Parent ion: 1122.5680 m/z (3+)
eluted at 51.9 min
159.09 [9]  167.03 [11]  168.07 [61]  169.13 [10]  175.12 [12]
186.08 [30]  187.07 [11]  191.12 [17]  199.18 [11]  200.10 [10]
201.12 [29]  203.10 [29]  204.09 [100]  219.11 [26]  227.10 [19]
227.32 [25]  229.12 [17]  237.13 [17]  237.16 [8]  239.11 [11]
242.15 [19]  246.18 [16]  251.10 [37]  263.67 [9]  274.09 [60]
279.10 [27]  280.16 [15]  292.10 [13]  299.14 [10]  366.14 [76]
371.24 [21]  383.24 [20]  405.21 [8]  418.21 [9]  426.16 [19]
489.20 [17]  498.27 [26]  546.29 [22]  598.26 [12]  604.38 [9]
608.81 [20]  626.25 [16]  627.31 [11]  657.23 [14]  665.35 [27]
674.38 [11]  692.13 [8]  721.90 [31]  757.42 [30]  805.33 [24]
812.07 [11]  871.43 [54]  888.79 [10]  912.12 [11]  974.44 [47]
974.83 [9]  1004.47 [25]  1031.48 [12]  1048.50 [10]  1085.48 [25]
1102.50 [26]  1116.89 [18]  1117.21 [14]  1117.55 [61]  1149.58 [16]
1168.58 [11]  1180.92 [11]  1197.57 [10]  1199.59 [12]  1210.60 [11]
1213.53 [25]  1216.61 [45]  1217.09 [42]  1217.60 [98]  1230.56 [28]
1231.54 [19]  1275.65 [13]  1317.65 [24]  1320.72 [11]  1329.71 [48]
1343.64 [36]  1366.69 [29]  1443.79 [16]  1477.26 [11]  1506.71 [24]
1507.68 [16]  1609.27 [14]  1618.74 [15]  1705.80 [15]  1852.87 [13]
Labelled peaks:
201.12  a2
229.12  b2
246.18  y2
383.24  y3
405.21  int QYL
418.21  int AFAQ
489.20  int PFED
498.27  y4
608.81  b11++
626.25  int PFEDH
627.31  y5
665.35  b12++
721.90  b13++
757.42  b14++
805.33  b7
871.43  y7
974.44  y8
1004.47  b9
1085.48  y9-NH3
1102.50  y9
1116.89  parent-NH3+++
1117.55  b10
1199.59  b11-NH3
1213.53  y10-NH3
1216.61  b11
1230.56  y10
1329.71  b12
1343.64  y11
1506.71  y12
1705.80  y14
1852.87  y15
Top candidate: DLGEENFKALVLIAFAQYLQQCPFEDHVK - secure, 99%
Modifications: none | Molecular formula: C155H233N37O45S | Calculated monoisotopic mass: 3364.6802 Da | Explained intensity: 39% | Cleavages seen: 19 of 28 | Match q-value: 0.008 | Stretches of unproven order: D1-L2, G3-F7, K8-A9, A16-Q17, P23-F24, V28-K29

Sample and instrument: Recorded for this sample: material: plasma. The sample was digested using trypsin. How were the ions fragmented? By HCD.